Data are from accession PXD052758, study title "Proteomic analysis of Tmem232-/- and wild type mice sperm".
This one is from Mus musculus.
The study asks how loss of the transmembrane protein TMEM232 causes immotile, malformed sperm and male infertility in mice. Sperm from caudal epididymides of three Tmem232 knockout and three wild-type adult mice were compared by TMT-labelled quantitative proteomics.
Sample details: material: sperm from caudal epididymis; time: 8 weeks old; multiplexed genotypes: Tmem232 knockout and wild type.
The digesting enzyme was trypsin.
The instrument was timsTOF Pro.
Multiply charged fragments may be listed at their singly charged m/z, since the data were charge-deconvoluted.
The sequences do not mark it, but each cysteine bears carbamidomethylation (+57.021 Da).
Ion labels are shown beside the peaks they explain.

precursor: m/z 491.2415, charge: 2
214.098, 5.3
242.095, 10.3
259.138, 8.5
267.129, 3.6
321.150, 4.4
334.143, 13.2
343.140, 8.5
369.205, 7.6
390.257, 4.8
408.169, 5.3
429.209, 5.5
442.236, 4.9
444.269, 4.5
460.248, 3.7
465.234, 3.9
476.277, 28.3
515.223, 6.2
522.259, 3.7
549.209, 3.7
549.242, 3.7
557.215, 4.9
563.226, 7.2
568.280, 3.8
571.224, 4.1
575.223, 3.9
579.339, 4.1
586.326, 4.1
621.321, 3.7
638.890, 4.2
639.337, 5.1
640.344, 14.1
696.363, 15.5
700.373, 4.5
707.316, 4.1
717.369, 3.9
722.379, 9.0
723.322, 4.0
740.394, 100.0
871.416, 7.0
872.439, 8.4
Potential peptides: no reliable match
Measured neutral mass: 980.468 Da